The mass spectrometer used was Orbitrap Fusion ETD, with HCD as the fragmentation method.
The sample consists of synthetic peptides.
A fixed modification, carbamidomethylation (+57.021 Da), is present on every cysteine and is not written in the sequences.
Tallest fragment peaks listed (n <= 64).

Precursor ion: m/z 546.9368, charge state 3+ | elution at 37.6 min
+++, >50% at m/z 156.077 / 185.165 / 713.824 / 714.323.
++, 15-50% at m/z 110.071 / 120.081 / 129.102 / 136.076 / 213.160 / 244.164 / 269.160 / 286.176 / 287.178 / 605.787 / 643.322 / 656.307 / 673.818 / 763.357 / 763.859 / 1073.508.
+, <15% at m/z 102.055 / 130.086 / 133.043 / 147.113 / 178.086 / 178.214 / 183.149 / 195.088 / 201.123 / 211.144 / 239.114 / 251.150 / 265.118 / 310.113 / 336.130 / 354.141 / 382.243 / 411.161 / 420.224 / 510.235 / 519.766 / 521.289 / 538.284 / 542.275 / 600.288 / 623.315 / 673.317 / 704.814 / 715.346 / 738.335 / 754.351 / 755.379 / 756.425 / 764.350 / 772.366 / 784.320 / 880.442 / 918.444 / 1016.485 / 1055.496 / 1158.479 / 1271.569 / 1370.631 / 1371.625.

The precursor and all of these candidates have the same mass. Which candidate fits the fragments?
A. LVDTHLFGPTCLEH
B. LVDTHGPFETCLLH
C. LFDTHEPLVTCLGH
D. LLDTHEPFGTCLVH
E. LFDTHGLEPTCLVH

Answer: B
b and y ions matched to peaks: 7 for A, 15 for B, 2 for C, 3 for D and 3 for E.

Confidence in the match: very high, 99%
Fragment matches: 102.055 -> imm. E | 110.071 -> imm. H | 120.081 -> imm. F | 133.043 -> imm. C(cam) | 156.077 -> y(1) | 185.165 -> a(2) | 195.088 -> int(HG) | 213.160 -> b(2) | 239.114 -> int(TH) | 251.150 -> y(2)-H2O | 269.160 -> y(2) | 336.130 -> int(DTH-H2O) | 354.141 -> int(DTH) | 382.243 -> y(3) | 411.161 -> int(DTHG) | 542.275 -> y(4) | 605.787 -> y(10)²⁺ | 623.315 -> b(6) | 643.322 -> y(5) | 656.307 -> y(11)²⁺ | 704.814 -> y(12)-H2O²⁺ | 713.824 -> y(12)²⁺ | 714.323 -> y(12)²⁺ iso1 | 754.351 -> y(6)-H2O | 763.357 -> y(13)²⁺ | 763.859 -> y(13)²⁺ iso1 | 764.350 -> y(13)²⁺ iso2 | 772.366 -> y(6) | 1016.485 -> y(8) | 1055.496 -> y(9)-H2O | 1073.508 -> y(9) | 1370.631 -> b(12) | 1371.625 -> b(12) iso1